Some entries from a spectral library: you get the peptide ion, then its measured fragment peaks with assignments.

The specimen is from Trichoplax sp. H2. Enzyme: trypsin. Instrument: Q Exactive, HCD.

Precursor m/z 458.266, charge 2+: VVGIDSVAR
70.066=4.77
72.077=1.55
72.081=100.00 [imm. V]
72.085=2.46
75.368=1.04
79.711=1.09
84.045=2.32
84.081=4.86
86.092=1.78
86.097=39.43 [imm. L/I]
88.039=1.06 [imm. D]
96.757=3.89
101.071=1.32
110.072=1.31
120.081=4.96
129.102=6.07
130.065=1.26
130.086=1.46
136.076=4.50
143.117=6.49
147.043=1.06
147.113=2.44
171.149=80.96 [a2]
171.161=1.18
173.127=1.21
175.119=9.68 [y1]
185.164=4.21
187.108=1.54 [internal-SV]
199.144=26.78 [b2]
199.180=1.44
215.140=1.03
231.113=2.00
256.165=8.00 [b3]
260.196=1.08
432.255=15.61 [y4]
453.138=1.16
460.229=1.37
547.282=10.69 [y5]
666.046=1.14
717.387=30.44 [y7]
Confidence: almost certain, 99%

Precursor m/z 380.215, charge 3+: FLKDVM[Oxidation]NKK
84.045=3.02
84.081=54.30 [imm. K-17]
86.097=27.05 [imm. L/I]
96.754=2.35
101.071=1.39
101.108=1.50 [imm. K]
102.055=1.50
110.071=6.63
120.072=1.61
120.081=100.00 [imm. F]
129.102=68.07 [y1-18]
130.086=9.39 [y1-17]
136.075=10.76
147.113=9.34 [y1]
175.119=4.54
226.118=3.27
233.164=19.36 [a2]
242.186=4.27 [internal-LK]
243.144=1.54 [internal-NK]
244.165=2.40
256.650=1.50
261.158=1.67 [b2]
286.181=1.60 [y5-64^2]
288.178=1.44
318.180=3.57 [y5^2]
343.696=1.59
358.881=4.22 [prec-64^3]
362.157=1.61
389.250=3.27 [b3]
399.229=3.07
407.741=4.71 [y7-64^2]
431.226=4.75 [y7-17^2]
439.742=7.24 [y7^2]
464.284=3.10 [y8-64^2]
496.288=5.37 [y8^2]
518.298=5.15
536.284=2.91 [y4]
632.380=4.71
686.386=5.37 [b6-64]
750.382=8.48 [b6]
Confidence: almost certain, 99%

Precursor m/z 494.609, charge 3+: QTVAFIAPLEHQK
110.072=20.74 [imm. H]
120.081=100.00 [imm. F]
129.066=11.07
129.102=56.30 [y1-18]
130.086=20.10 [y1-17]
136.075=35.89
147.113=22.44 [y1]
157.133=10.13
171.113=10.53 [internal-VA]
175.118=16.97
182.129=13.65
183.113=21.37
183.149=20.91
185.092=11.21
185.165=13.38
191.118=15.05 [internal-AF-28]
200.139=23.80
204.134=26.05
219.112=13.45 [internal-AF]
233.164=25.90 [internal-FI-28]
258.145=10.69 [y2-17]
261.159=13.28 [internal-FI]
294.144=18.97
376.208=26.66 [y6^2]
382.209=13.56 [b4-18]
383.192=12.57 [b4-17]
388.254=12.47
412.229=17.79 [y3]
477.243=10.62 [internal-PLEH]
486.287=28.76
502.297=16.49
529.275=38.11 [b5-18]
541.271=16.37 [y4]
615.379=11.48
642.360=15.92 [b6-18]
654.358=11.28 [y5]
655.356=11.75
751.410=48.17 [y6]
762.454=18.91
822.444=18.70 [y7]
Confidence: almost certain, 99%